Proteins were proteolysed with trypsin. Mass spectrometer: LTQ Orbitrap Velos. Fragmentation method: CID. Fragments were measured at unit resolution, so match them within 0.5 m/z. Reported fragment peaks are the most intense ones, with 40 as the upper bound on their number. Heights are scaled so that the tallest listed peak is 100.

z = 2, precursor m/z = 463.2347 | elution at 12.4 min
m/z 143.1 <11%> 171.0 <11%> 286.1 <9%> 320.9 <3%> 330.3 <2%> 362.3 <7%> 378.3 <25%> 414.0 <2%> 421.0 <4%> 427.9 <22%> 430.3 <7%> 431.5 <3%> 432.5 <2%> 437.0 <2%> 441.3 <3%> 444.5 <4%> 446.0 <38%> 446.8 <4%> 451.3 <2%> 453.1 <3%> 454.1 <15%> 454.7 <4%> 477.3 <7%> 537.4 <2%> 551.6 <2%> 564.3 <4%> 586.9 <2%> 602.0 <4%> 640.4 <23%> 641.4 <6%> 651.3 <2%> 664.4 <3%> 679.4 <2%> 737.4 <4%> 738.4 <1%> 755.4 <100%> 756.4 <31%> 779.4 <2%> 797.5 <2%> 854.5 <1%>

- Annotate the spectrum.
    143.1 a2
  171.0 b2
  286.1 b3
  320.9 y5^2+
  362.3 y3
  378.3 y6^2+
  427.9 y7^2+
  454.1 prec-18^2+
  477.3 y4
  564.3 b5
  640.4 y5
  641.4 y5 isotope
  651.3 b6
  737.4 y6-18
  755.4 y6
  756.4 y6 isotope
  779.4 b7

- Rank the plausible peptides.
  AVDYDSKK
Assignment confidence: 99%